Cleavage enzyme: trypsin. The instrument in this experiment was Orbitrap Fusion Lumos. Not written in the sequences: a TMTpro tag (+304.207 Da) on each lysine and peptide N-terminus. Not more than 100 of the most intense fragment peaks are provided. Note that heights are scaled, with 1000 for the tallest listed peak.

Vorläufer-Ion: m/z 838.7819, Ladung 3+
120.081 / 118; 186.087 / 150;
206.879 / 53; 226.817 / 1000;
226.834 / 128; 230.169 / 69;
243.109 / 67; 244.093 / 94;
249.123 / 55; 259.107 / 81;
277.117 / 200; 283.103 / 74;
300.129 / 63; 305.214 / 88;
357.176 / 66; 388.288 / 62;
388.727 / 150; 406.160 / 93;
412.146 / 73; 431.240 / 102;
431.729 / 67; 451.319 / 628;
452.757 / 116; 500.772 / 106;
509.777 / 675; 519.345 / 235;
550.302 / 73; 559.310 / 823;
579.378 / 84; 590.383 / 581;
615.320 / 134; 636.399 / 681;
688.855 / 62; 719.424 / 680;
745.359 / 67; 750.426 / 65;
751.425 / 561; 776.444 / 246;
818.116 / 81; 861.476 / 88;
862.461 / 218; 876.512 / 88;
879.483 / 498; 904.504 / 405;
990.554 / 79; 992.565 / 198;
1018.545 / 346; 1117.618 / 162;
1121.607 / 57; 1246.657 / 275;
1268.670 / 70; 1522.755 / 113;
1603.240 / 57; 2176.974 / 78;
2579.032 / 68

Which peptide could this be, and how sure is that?
- TLAEGQNVEFEIQDGQK: very high

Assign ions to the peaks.
imm F: 120.08
internal-GQ: 186.09
internal-QN: 243.11
internal-QD: 244.09
internal-EF-CO: 249.12
internal-EF-H2O: 259.11
internal-EF: 277.12
internal-GQN: 300.13
intact tag: 305.21
internal-IQD: 357.18
internal-EFE: 406.16
y5-H2O^2+: 431.24
y5-NH3^2+: 431.73
y1: 451.32
b2: 519.35
y2: 579.38
b3: 590.38
y3: 636.40
b4: 719.42
y4: 751.43
b5: 776.44
y5-H2O: 861.48
y5-NH3: 862.46
a6: 876.51
y5: 879.48
b6: 904.50
a7: 990.55
y6: 992.57
b7: 1018.55
b8: 1117.62
y7: 1121.61
b9: 1246.66
y8: 1268.67
b11: 1522.76

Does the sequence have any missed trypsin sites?
No missed cleavages.